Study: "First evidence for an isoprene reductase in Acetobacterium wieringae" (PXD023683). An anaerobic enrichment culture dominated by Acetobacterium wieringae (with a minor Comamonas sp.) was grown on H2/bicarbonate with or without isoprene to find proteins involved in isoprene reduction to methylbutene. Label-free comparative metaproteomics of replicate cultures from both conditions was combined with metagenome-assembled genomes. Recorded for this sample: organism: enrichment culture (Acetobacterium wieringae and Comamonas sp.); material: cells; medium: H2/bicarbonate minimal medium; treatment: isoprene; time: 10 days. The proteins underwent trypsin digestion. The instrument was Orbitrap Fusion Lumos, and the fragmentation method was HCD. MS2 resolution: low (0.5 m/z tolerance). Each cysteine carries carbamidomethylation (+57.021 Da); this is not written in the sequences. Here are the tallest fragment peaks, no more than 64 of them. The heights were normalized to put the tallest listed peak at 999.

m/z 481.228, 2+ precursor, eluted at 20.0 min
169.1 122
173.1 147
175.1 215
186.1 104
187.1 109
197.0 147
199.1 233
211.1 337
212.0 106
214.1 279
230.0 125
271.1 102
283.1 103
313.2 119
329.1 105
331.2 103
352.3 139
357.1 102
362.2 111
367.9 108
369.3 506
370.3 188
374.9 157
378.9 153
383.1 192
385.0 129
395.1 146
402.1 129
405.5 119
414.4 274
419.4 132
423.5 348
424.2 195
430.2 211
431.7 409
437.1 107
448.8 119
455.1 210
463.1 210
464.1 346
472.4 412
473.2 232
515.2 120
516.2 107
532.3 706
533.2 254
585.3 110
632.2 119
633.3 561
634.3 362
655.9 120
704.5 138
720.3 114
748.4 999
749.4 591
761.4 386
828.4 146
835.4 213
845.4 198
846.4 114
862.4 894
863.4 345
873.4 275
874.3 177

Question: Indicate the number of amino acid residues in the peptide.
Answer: It contains 8 residues.

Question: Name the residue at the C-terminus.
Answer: Arginine, written R.

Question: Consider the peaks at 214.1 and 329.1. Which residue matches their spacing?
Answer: The gap comes to 115.0. The residue that fits is aspartate (D), residue mass 115.0.

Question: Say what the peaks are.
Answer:
748.4 y6
862.4 y7
532.3 y4
749.4 y6 13C
633.3 y5
369.3 y3
472.4 precursor-H2O²⁺
431.7 y7²⁺
863.4 y7 13C
214.1 b2
533.2 y4 13C
175.1 y1
430.2 b4
845.4 y7-NH3
374.9 y6²⁺
846.4 y7-NH3 13C
329.1 b3
186.1 a2

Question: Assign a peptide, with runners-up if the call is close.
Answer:
1. VNDTYGHR, probability 99%

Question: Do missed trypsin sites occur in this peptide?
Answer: It has none.